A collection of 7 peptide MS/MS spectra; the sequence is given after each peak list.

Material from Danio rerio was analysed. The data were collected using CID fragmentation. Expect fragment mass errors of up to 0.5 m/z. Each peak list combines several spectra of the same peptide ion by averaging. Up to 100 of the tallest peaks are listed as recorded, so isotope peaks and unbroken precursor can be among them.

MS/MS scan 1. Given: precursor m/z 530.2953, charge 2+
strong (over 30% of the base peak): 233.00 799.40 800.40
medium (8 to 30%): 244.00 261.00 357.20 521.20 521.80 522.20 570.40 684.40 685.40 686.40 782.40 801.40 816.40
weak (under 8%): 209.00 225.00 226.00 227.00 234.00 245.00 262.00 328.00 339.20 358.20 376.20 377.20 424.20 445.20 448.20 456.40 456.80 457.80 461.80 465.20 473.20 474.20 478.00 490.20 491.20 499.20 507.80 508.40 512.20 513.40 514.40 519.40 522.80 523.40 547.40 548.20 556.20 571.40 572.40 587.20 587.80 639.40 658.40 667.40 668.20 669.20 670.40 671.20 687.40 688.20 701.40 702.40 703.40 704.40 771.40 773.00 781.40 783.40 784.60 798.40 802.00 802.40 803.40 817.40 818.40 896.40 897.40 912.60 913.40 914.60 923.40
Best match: FLDNGGVLPK
Chance of being right: 0.99
Other possibilities: none found
Peak labels:
y3+	357.20
y5+	513.40
y6+	570.40
y7+	684.40
y8+	799.40
y9+	912.60
b2+	261.00
b3+	376.20
b4+	490.20
b7+	703.40
b8+	816.40
y8-H2O+	781.40
y8-NH3+	782.40
b4-NH3+	473.20
b6-NH3+	587.20
b7-NH3+	686.40
b8-H2O+	798.40
b9-NH3+	896.40
a2+	233.00
precursor-H2O++	521.20
b3+ isotope	377.20
y5+ isotope	514.40
y6+ isotope	571.40
y7+ isotope	685.40
b7-NH3+ isotope	687.40
b7+ isotope	704.40
y8-NH3+ isotope	783.40
y8+ isotope	800.40
b8+ isotope	817.40

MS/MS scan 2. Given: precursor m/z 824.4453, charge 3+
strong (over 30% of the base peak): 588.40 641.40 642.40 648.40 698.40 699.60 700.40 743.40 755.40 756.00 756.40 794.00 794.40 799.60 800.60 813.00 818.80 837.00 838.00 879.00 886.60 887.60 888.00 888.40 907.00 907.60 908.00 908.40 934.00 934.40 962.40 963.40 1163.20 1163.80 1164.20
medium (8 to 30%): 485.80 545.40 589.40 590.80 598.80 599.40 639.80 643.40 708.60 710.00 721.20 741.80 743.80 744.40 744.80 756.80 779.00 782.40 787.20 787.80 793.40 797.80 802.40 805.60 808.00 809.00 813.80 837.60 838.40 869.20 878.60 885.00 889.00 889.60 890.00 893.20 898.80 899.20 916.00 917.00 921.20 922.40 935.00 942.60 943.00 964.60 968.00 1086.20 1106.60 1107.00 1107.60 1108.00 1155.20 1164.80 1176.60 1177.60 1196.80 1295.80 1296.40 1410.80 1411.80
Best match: IITM[Oxidation]LPSNPNVVDVYTGPNGILK
Chance of being right: 0.90
Other possibilities: none found
Peak labels:
y6+	641.40
y7+	698.40
y8+	799.60
y9+	962.40
y11+	1176.60
y15++	793.40
y18++	942.60
b5+	588.40
b8+	886.60
b11+	1196.80
b11++	598.80
b12+	1295.80
b12++	648.40
b13+	1410.80
b14++	755.40
b15++	837.00
b16++	887.60
b17++	916.00
b21++	1106.60
b22++	1163.20
precursor-H2O+++	818.80
b13+ isotope	1411.80

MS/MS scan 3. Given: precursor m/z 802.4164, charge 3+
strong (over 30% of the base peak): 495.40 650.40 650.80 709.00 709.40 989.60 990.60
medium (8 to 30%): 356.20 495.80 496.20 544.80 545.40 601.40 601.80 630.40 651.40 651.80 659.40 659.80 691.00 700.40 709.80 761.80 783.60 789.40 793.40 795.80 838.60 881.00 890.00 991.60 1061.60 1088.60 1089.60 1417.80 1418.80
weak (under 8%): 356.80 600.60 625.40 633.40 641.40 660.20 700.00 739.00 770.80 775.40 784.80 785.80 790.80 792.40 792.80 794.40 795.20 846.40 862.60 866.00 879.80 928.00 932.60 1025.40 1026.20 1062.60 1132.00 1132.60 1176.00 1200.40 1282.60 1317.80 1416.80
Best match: NLQPDTVYTVSVVPVYPATEGR
Chance of being right: 0.90
Other possibilities: none found
Peak labels:
y6+	630.40
y7+	793.40
y9+	989.60
y9++	495.40
y10+	1088.60
y10++	544.80
y20++	1089.60
b3+	356.20
b12+	1317.80
b12++	659.80
b13+	1416.80
b13++	709.00
y7-H2O+	775.40
b12-H2O++	650.40
b13-H2O++	700.00
b17-H2O++	928.00
y7+ isotope	794.40
y9+ isotope	990.60

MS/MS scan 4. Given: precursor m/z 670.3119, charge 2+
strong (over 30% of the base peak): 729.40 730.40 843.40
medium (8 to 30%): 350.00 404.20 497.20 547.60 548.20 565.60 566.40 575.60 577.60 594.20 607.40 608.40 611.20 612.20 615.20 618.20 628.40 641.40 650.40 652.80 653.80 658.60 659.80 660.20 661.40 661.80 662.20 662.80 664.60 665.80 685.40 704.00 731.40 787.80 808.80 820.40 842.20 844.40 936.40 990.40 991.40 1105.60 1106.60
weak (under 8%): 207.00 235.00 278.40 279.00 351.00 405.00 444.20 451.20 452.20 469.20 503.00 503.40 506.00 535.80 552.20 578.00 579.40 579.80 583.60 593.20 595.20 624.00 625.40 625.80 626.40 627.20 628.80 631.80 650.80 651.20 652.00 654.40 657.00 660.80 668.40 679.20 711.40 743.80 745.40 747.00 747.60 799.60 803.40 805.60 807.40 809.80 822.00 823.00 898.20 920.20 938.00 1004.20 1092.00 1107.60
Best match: AYDFNPEVDAAK
Chance of being right: 0.99
Other possibilities: none found
Peak labels:
y4+	404.20
y5+	503.40
y7+	729.40
y8+	843.40
y9+	990.40
y10+	1105.60
b2+	235.00
b3+	350.00
b4+	497.20
b5+	611.20
b8+	936.40
y7-H2O+	711.40
b5-H2O+	593.20
b5-NH3+	594.20
a2+	207.00
a4+	469.20
precursor-H2O++	661.40
b5-NH3+ isotope	595.20
y7+ isotope	730.40
y8+ isotope	844.40
y9+ isotope	991.40
y10+ isotope	1106.60

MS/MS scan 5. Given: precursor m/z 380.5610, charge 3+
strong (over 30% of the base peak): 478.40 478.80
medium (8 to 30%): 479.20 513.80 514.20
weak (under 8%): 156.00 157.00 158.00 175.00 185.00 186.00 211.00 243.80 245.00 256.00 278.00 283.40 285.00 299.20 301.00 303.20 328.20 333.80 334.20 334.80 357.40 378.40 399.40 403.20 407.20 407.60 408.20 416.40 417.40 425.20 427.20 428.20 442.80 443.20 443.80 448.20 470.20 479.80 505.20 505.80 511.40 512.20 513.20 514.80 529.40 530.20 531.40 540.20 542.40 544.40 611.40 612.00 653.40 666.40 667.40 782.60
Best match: LAAAFHLLQR
Chance of being right: 0.99
Other possibilities: none found
Peak labels:
y3+	416.40
y4+	529.40
y6++	407.20
y7++	442.80
y8++	478.40
y9++	513.80
b2+	185.00

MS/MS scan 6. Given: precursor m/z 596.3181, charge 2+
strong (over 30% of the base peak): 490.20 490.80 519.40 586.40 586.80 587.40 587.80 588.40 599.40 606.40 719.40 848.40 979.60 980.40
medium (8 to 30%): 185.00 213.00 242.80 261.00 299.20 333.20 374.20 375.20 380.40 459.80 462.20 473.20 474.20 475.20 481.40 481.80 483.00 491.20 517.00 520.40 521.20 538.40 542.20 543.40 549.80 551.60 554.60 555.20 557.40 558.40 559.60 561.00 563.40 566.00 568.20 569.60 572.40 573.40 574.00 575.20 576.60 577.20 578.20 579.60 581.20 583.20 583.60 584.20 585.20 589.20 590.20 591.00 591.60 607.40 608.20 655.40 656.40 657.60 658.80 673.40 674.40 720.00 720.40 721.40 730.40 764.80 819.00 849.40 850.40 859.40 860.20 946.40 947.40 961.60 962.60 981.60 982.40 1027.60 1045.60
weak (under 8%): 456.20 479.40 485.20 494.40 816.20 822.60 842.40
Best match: LVMELSGESVK
Chance of being right: 0.99
Other possibilities: none found
Peak labels:
y3+	333.20
y4+	462.20
y5+	519.40
y6+	606.40
y7+	719.40
y8+	848.40
y9+	979.60
y9++	490.20
b4+	473.20
b5+	586.40
b6+	673.40
b7+	730.40
b8+	859.40
b9+	946.40
b10+	1045.60
b4-NH3+	456.20
b6-H2O+	655.40
b8-NH3+	842.40
b10-H2O+	1027.60
precursor-H2O++	587.80
y5+ isotope	520.40
y6+ isotope	607.40
y8+ isotope	849.40
b9+ isotope	947.40
y9+ isotope	980.40

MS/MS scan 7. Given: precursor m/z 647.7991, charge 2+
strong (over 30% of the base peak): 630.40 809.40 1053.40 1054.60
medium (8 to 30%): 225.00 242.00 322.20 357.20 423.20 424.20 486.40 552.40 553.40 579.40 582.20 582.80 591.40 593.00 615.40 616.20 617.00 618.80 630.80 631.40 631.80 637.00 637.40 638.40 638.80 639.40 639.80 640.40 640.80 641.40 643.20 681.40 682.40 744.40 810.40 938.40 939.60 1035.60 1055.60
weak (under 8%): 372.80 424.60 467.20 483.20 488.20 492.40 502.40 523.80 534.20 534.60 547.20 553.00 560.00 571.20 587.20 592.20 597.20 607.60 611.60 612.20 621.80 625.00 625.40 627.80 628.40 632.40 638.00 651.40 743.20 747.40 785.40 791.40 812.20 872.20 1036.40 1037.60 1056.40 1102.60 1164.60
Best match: IQDEQEETFR
Chance of being right: 0.99
Other possibilities: none found
Peak labels:
y2+	322.20
y3+	423.20
y4+	552.40
y5+	681.40
y6+	809.40
y7+	938.40
y8+	1053.40
y9++	591.40
b2+	242.00
b3+	357.20
b4+	486.40
b6+	743.20
b7+	872.20
y4-H2O+	534.20
y6-H2O+	791.40
y9-NH3+	1164.60
b2-NH3+	225.00
b5-NH3+	597.20
b9-H2O+	1102.60
precursor-H2O++	638.80
y5+ isotope	682.40
y6+ isotope	810.40
y7+ isotope	939.60
y8+ isotope	1054.60